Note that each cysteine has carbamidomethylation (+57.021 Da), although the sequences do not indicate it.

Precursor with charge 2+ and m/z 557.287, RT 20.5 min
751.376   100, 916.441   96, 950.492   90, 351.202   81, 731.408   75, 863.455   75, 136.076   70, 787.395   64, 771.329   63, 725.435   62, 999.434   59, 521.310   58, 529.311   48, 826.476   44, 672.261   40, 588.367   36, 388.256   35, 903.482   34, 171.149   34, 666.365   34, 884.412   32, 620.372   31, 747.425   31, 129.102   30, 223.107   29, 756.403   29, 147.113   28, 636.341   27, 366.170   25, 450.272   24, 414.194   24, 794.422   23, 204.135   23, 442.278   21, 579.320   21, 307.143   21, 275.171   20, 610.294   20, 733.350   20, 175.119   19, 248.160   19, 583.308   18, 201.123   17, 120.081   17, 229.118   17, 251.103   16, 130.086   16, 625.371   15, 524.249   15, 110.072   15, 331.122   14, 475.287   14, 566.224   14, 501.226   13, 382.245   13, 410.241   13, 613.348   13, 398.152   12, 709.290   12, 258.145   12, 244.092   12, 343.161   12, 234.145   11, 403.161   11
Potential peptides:
* YSDQVAVFGK (fairly high)
Modifications: none; Calculated monoisotopic mass: 1112.5502 Da; Intensity explained: 34%; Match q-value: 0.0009; Observed mass: 1112.559 Da
Peaks accounted for: 147.113 [y1] | 204.135 [y2] | 351.202 [y3] | 450.272 [y4] | 521.310 [y5] | 620.372 [y6] | 863.455 [y8] | 950.492 [y9] | 251.103 [b2] | 129.102 [y1-H2O] | 130.086 [y1-NH3] | 731.408 [y7-NH3] | 223.107 [a2] | 331.122 [internal SDQ] | 343.161 [internal DQV] | 120.081 [Imm-F] | 136.076 [Imm-Y]

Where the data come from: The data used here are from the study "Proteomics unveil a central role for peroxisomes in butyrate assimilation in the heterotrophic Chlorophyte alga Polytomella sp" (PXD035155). organism=Polytomella sp. SAG 198.80. The sample: strain: SAG 198.80; material: cells; medium: HBP medium with butyrate (1 gC/L); time: exponential growth phase. Proteolytic enzyme: trypsin. The mass spectrometer was Q Exactive HF.